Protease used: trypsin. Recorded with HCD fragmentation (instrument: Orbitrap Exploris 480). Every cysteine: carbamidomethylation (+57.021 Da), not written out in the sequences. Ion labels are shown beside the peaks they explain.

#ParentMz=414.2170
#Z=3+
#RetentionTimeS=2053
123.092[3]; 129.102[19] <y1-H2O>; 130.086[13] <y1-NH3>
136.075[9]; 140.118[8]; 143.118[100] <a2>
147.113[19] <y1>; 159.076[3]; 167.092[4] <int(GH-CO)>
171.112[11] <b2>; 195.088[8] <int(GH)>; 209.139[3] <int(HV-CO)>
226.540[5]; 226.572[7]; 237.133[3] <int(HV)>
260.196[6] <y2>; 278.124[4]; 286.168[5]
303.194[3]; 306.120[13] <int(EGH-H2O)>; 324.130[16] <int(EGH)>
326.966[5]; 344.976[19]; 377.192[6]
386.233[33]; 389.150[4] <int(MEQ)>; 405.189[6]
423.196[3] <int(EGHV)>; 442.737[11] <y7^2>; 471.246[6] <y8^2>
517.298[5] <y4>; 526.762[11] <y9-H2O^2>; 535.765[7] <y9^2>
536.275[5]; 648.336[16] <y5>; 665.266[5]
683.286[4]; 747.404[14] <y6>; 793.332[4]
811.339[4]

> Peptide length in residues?
It has 11 residues.

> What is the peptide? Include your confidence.
GLEGHVMEQLK
Chance of being right: 0.99